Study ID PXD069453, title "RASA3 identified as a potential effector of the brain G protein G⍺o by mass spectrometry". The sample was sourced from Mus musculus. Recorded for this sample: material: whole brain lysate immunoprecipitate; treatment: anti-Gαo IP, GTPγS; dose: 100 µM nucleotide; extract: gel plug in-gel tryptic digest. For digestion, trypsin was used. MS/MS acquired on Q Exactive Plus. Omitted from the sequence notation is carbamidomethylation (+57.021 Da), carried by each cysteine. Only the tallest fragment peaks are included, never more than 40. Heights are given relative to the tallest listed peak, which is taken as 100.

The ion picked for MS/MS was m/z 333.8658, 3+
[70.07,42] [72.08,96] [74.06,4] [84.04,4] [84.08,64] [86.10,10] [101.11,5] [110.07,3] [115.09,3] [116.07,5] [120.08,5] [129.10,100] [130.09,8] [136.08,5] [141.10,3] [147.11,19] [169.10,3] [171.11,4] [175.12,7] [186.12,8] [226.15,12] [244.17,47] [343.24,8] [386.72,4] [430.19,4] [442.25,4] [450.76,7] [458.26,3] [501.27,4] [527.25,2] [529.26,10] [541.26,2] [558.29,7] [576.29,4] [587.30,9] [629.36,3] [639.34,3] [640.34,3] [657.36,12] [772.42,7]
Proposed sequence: VKGKEDVPK (confidence 99%)
PTMs: none | Mass error: -0.5 ppm | Explained intensity: 86% | Cleavages seen: 7 of 8 | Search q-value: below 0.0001 | Precursor neutral mass: 998.576 Da
Assignments:
- y1, 147.11
- y1 2+, 74.06
- y2, 244.17
- y3, 343.24
- y4, 458.26
- y5, 587.30
- y7, 772.42
- y7 2+, 386.72
- y8 2+, 450.76
- b6, 657.36
- y1-H2O, 129.10
- y1-NH3, 130.09
- y2-H2O, 226.15
- y8-NH3 2+, 442.25
- b6-H2O, 639.34
- b6-NH3, 640.34
- a6, 629.36
- int(KG), 186.12
- int(GKED), 430.19
- P immonium, 70.07
- V immonium, 72.08
- E-H2O immonium, 84.04
- K-NH3 immonium, 84.08
- K immonium, 101.11